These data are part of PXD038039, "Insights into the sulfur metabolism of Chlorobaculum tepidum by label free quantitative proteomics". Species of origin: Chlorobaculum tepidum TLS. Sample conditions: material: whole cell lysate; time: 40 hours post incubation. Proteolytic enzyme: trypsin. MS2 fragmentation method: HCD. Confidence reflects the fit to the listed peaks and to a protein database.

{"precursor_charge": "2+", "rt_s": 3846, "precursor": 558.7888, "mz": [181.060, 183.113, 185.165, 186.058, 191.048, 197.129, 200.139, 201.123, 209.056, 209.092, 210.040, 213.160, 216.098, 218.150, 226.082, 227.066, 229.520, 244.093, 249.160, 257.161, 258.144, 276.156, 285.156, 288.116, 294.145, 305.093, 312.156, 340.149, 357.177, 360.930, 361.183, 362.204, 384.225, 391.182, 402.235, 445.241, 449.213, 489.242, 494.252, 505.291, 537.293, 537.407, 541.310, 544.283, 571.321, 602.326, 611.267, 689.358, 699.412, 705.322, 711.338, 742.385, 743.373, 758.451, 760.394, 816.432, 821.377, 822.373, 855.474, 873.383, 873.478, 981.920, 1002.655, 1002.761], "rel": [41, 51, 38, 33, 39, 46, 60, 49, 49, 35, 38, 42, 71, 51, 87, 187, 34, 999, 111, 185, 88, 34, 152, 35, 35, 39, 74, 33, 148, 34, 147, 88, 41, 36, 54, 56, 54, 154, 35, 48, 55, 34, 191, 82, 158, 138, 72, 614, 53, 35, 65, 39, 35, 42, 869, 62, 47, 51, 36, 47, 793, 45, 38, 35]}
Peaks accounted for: 361.183 is y3 +GER | 489.242 is y4 +Q | 602.326 is y5 +L | 689.358 is y6 +S | 760.394 is y7 +A | 873.478 is y8 +L | 244.093 is b2 +DQ | 357.177 is b3 +L | 742.385 is y7-H2O | 743.373 is y7-NH3 | 855.474 is y8-H2O | 226.082 is b2-H2O | 227.066 is b2-NH3 | 340.149 is b3-NH3 | 216.098 is a2 | 183.113 is int. SL-H2O | 201.123 is int. SL
What it could be: {"DQLASLQGER": "strong"}
Modifications: none; Molecular formula: C45H77N15O18; Calculated monoisotopic mass: 1115.5571 Da; Precursor error: +5.3 ppm; Intensity explained: 61%; Backbone bonds with an ion: 6 of 9; Protein: Phenylacetate-coenzyme A ligase (paaK, Q8KG56); Neutral mass: 1115.563 Da; Residues whose order the peaks leave open: D1-Q2, G8-R10